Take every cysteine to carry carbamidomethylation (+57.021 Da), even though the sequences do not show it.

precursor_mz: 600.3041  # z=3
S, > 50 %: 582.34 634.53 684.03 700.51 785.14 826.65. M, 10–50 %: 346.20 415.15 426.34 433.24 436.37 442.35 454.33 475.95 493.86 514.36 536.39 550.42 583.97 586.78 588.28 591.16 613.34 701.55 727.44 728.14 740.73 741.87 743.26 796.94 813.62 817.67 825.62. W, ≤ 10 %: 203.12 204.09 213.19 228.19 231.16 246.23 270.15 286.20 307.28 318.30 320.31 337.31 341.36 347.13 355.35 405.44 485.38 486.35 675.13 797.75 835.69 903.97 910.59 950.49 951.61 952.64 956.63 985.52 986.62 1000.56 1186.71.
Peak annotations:
613.34  y7+
307.28  y7++
700.51  y8+ +S
950.49  y10+ +HI
475.95  y10++
583.97  y12++ +TD
634.53  y13++ +T
684.03  y14++ +V
727.44  y15++ +S
785.14  y16++ +D
231.16  b2+ +(+26.02)-FG
346.20  b3+ +D
433.24  b4+ +S
986.62  b9+
493.86  b9++
550.42  b10++ +I
1186.71  b11+ +S
826.65  b17++
675.13  y14-H2O++
213.19  b2-H2O+
415.15  b4-H2O+
514.36  b5-H2O+
203.12  a2+
318.30  a3+
813.62  y9+ or y17++
701.55  y8+ M+1
What it could be:
1. (+26.02)-FGDSVTTDHISPAGAIGK, 75%
2. another sequence or form, 25%

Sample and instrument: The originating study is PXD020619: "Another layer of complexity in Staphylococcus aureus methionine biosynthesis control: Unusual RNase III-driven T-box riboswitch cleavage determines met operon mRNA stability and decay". Taxonomy: Staphylococcus aureus subsp. aureus str. Newman. The sample: strain: Newman; material: cells; medium: chemically defined medium without methionine; treatment: methionine addition after methionine deprivation; dose: 10 mM methionine. Peptides were generated by digestion with trypsin. Fragment m/z values are accurate only to about 0.5.